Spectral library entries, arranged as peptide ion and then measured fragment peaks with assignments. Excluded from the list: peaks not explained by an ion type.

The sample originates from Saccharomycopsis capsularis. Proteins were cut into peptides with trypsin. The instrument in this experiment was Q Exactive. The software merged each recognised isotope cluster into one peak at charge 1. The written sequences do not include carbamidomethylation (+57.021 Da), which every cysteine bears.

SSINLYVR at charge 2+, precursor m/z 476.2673
BEGIN PEAKS
[664.38,100] [y5]
[550.33,33] [y4]
[437.25,32] [y3]
[175.12,32] [y1]
[147.08,27] [a2]
[777.46,27] [y6]
[228.13,21] [internal-IN]
[173.13,18] [internal-SI-CO]
[647.35,17] [y5-NH3]
[175.07,15] [b2]
[274.19,13] [y2]
[200.14,12] [internal-IN-CO]
[270.14,12] [b3-H2O]
[136.08,9] [immonium Y]
[420.22,7] [y3-NH3]
[235.14,6] [internal-YV-CO]
[391.20,6] [internal-NLY]
[157.06,5] [b2-H2O]
[257.16,5] [y2-NH3]
[158.09,4] [y1-NH3]
[183.11,4] [internal-SI-H2O]
[263.14,2] [internal-YV]
[201.12,2] [internal-SI]
[341.22,2] [internal-INL]
[760.44,2] [y6-NH3]
[315.16,1] [internal-SIN]
END PEAKS
Certainty: 99%

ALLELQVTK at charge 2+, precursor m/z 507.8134
BEGIN PEAKS
[157.13,100] [a2]
[185.13,43] [b2]
[830.49,42] [y7]
[717.41,35] [y6]
[588.37,30] [y5]
[243.13,24] [internal-LE]
[248.16,17] [y2]
[215.14,16] [internal-LE-CO]
[242.15,14] [internal-LQ]
[347.23,13] [y3]
[475.28,10] [y4]
[129.10,9] [y1-H2O]
[371.19,8] [internal-ELQ]
[353.18,8] [internal-ELQ-H2O]
[199.18,8] [internal-LL-CO]
[147.11,7] [y1]
[699.39,7] [y6-H2O]
[101.07,6] [immonium Q]
[484.28,6] [internal-LELQ]
[130.09,5] [y1-NH3]
[356.22,5] [internal-LLE]
[298.21,5] [b3]
[458.26,4] [y4-NH3]
[457.27,4] [y4-H2O]
[470.26,4] [internal-ELQV]
[227.18,4] [internal-LL]
[228.13,3] [internal-QV]
[225.12,3] [internal-LE-H2O]
[200.14,3] [internal-QV-CO]
[341.22,2] [internal-LQV]
[102.06,2] [immonium E]
[173.13,2] [internal-VT-CO]
[201.12,2] [internal-VT]
[230.15,2] [y2-H2O]
END PEAKS
Certainty: 99%

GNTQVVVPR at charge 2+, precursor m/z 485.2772
BEGIN PEAKS
[470.31,100] [y4]
[569.37,95] [y5]
[272.17,65] [y2]
[175.12,39] [y1]
[371.24,34] [y3]
[255.14,31] [y2-NH3]
[172.07,27] [b2]
[697.43,25] [y6]
[230.11,24] [internal-TQ]
[212.10,18] [internal-TQ-H2O]
[255.11,14] [b3-H2O]
[273.12,13] [b3]
[155.04,11] [b2-NH3]
[101.07,9] [immonium Q]
[798.47,8] [y7]
[199.14,8] [internal-VV]
[171.15,7] [internal-VV-CO]
END PEAKS
Certainty: 99%

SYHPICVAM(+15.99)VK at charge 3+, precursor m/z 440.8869
BEGIN PEAKS
[147.11,100] [y1]
[110.07,91] [immonium H]
[133.04,81] [immonium C(cam)]
[129.10,74] [y1-H2O]
[388.16,69] [b3]
[570.30,69] [a5]
[464.25,60] [y4]
[130.09,58] [y1-NH3]
[246.18,55] [y2]
[223.11,44] [a2]
[219.08,39] [internal-AM(+15.99)]
[598.29,37] [b5]
[370.15,35] [b3-H2O]
[136.07,35] [immonium Y]
[301.13,30] [internal-YH]
[563.32,23] [y5]
[191.08,22] [internal-AM(+15.99)-CO]
[104.05,15] [immonium M]
[348.20,11] [internal-HPI]
END PEAKS
Certainty: 99%